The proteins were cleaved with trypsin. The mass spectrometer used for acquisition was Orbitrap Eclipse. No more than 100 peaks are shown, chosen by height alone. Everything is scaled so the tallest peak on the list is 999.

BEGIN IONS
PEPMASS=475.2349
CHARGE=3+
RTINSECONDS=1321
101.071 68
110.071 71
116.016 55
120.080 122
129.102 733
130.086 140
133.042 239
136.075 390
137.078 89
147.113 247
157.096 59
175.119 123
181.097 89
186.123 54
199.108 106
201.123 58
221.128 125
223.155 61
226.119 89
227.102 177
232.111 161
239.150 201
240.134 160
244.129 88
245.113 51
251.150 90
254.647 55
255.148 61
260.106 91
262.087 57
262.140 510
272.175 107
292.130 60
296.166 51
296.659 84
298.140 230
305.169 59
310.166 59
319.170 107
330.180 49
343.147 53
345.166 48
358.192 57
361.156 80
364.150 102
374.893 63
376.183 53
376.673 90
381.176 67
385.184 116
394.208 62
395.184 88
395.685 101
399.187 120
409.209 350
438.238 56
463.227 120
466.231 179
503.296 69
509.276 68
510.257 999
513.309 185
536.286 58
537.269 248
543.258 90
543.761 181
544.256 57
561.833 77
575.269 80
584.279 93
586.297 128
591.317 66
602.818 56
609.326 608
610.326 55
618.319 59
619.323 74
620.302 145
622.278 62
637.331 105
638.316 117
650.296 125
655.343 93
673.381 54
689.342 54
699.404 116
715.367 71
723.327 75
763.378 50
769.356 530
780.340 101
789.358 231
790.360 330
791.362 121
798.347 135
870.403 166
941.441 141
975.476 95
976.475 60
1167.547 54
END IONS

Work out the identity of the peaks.
147.11 y1, 262.14 y2, 409.21 y3, 510.26 y4, 609.33 y5, 305.17 y5++, 769.36 y6, 385.18 y6++, 870.40 y7, 941.44 y8, 1167.55 y10, 584.28 y10++, 655.34 b6, 129.10 y1-H2O, 130.09 y1-NH3, 244.13 y2-H2O, 245.11 y2-NH3, 591.32 y5-H2O, 296.17 y5-H2O++, 296.66 y5-NH3++, 376.18 y6-H2O++, 376.67 y6-NH3++, 575.27 y10-H2O++, 239.15 b2-H2O, 240.13 b2-NH3, 120.08 b2-H2O++, 466.23 b4-NH3, 536.29 b5-H2O, 537.27 b5-NH3, 637.33 b6-H2O, 638.32 b6-NH3, 319.17 b6-H2O++, 798.35 b7-NH3, 399.19 b7-H2O++, 101.07 a1, 199.11 internal-PE-CO, 201.12 internal-VT, 227.10 internal-PE, 232.11 internal-C[+57.0215]V-CO, 260.11 internal-C[+57.0215]V, 262.09 internal-TC[+57.0215], 298.14 internal-PEA, 343.15 internal-TC[+57.0215]V-H2O, 361.16 internal-TC[+57.0215]V, 364.15 internal-TFD, 133.04 imm C(cam), 610.33 y5 isotope

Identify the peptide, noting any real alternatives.
QKPEATC[+57.0215]VTFDK (confident)

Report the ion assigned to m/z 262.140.
At m/z 262.140: y2, corresponding to the last 2 residues (DK), charge 1+.

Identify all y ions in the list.
y1, y2, y3, y4, y5, y6, y7, y8 and y10.